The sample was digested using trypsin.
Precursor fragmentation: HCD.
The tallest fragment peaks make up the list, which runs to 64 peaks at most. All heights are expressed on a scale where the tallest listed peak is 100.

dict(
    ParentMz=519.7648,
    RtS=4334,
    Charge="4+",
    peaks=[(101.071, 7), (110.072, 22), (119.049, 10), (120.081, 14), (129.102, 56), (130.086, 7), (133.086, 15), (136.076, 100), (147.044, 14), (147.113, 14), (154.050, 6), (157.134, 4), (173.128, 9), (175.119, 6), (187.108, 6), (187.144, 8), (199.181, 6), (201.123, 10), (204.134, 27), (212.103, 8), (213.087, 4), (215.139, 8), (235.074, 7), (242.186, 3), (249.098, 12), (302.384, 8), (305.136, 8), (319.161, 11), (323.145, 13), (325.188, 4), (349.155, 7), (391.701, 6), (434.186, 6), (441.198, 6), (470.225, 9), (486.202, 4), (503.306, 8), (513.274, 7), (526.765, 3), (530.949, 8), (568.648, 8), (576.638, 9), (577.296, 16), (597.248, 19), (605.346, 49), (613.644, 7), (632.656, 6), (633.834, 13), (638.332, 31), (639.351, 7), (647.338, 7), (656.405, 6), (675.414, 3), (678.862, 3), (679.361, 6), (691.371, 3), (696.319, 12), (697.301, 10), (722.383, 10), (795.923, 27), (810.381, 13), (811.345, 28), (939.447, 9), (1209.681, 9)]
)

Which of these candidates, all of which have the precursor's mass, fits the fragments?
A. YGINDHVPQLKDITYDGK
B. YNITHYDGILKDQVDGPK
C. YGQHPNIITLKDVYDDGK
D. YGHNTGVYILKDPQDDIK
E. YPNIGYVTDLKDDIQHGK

C, sequence YGQHPNIITLKDVYDDGK. The number of matched b and y ions is 5 for A, 2 for B, 20 for C, 2 for D and 3 for E.

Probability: 99%
Marked peaks: 147.113 [y1] | 204.134 [y2] | 319.161 [y3] | 434.186 [y4] | 597.248 [y5] | 696.319 [y6] | 811.345 [y7] | 939.447 [y8] | 470.225 [y8++] | 526.765 [y9++] | 577.296 [y10++] | 633.834 [y11++] | 795.923 [y14++] | 530.949 [y14+++] | 576.638 [y15+++] | 638.332 [y17+++] | 349.155 [b3] | 486.202 [b4] | 697.301 [b6] | 810.381 [b7] | 129.102 [y1-H2O] | 130.086 [y1-NH3] | 187.108 [y2-NH3] | 187.144 [IT-CO internal] | 212.103 [PN internal] | 215.139 [IT internal] | 242.186 [LK internal] | 323.145 [GQH internal] | 325.188 [PNI internal] | 101.071 [Q immonium] | 110.072 [H immonium] | 136.076 [Y immonium]